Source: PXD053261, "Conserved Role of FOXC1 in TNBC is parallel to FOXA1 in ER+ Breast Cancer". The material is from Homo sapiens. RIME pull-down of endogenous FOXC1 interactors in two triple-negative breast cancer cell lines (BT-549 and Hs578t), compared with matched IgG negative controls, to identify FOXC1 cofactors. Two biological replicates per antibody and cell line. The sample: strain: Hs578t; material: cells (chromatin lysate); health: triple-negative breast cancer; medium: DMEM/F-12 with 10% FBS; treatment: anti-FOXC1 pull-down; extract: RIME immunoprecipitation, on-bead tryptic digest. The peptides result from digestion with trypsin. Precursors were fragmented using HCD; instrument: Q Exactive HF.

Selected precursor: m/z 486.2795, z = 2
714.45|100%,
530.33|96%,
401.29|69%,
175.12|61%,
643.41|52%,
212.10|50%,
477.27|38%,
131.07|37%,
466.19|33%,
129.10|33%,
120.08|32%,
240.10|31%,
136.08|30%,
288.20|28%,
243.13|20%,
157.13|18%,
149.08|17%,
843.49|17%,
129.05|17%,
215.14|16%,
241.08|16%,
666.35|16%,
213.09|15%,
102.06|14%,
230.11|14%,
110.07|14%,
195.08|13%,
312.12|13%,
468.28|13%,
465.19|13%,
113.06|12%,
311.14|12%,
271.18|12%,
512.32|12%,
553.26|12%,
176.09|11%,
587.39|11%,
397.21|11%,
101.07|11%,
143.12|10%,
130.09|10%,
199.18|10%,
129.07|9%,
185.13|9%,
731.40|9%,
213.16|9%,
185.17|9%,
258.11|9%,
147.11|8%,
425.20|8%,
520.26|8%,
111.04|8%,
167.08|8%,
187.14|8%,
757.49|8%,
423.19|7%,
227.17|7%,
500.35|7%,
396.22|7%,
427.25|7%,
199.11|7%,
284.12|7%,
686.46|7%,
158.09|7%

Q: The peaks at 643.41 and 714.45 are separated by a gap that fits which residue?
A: The match is alanine (A): gap 71.04, residue mass 71.04.

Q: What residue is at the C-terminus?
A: R, that is, arginine.

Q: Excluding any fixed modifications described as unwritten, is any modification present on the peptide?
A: No modification to report.

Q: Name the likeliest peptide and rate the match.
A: EQAIELLR [high]; or QEAIELLR [very low]
The peaks leave doubt about the order of one residue pair.

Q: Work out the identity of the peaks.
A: y6 at 714.45; y4 at 530.33; y3 at 401.29; y1 at 175.12; y5 at 643.41; precursor-H2O^2+ at 477.27; b2-H2O at 240.10; y2 at 288.20; int IE at 243.13; int AI-CO at 157.13; int IE-CO at 215.14; b2-NH3 at 241.08; b6-H2O at 666.35; a1 at 102.06; a2 at 230.11; b3-NH3 at 312.12; b3-H2O at 311.14; y2-NH3 at 271.18; y4-H2O at 512.32; b5-H2O at 553.26; imm(Q) at 101.07; int LL-CO at 199.18; int AI at 185.13; b2 at 258.11; b4-NH3 at 425.20; int LL at 227.17; int AIEL at 427.25; y1-NH3 at 158.09